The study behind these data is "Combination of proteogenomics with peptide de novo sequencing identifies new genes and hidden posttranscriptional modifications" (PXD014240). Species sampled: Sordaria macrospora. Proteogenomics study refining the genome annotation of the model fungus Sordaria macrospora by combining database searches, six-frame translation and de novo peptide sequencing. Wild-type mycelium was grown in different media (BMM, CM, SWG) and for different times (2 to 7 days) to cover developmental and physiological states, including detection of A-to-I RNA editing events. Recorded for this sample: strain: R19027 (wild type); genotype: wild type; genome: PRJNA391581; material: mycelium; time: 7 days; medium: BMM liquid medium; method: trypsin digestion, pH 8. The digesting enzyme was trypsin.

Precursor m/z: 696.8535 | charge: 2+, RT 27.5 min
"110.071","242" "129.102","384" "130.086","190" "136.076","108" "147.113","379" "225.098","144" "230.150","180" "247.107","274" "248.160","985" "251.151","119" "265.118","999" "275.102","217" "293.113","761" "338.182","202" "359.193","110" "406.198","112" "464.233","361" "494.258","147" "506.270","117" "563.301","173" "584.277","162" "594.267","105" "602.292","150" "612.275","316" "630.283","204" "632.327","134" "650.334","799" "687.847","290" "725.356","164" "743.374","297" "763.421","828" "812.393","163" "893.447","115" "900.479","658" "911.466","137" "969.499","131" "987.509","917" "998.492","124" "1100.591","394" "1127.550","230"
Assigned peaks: 147.11 (y1 +K), 248.16 (y2 +T), 464.23 (y4 +SE), 563.30 (y5 +V), 650.33 (y6 +S), 763.42 (y7 +L), 900.48 (y8 +H), 987.51 (y9 +S), 494.26 (y9^2), 1100.59 (y10 +L), 632.33 (y11^2 +Y), 293.11 (b2 +EY), 406.20 (b3 +L), 630.28 (b5 +SH), 743.37 (b6 +L), 129.10 (y1-H2O), 130.09 (y1-NH3), 230.15 (y2-H2O), 359.19 (y3-H2O), 969.50 (y9-H2O), 275.10 (b2-H2O), 612.28 (b5-H2O), 725.36 (b6-H2O), 812.39 (b7-H2O), 911.47 (b8-H2O), 998.49 (b9-H2O), 1127.55 (b10-H2O), 265.12 (a2), 602.29 (a5), 687.85 (p-H2O^2), 225.10 (SH internal), 251.15 (HL internal), 338.18 (LSH internal), 110.07 (immonium H), 136.08 (immonium Y)
Sequence: EYLSHLSVSETK
Confidence in the match: near certain, 99%
PTMs: none; Molecular formula: C61H97N15O22; Monoisotopic mass: 1391.6933 Da; Mass error: -0.6 ppm; Share of listed intensity explained: 94%; Protein match: Uncharacterized protein (SMACR_12071, A0A8S8ZY69); Precursor neutral mass: 1391.692 Da; Order not fixed by the main ion series: S9-E10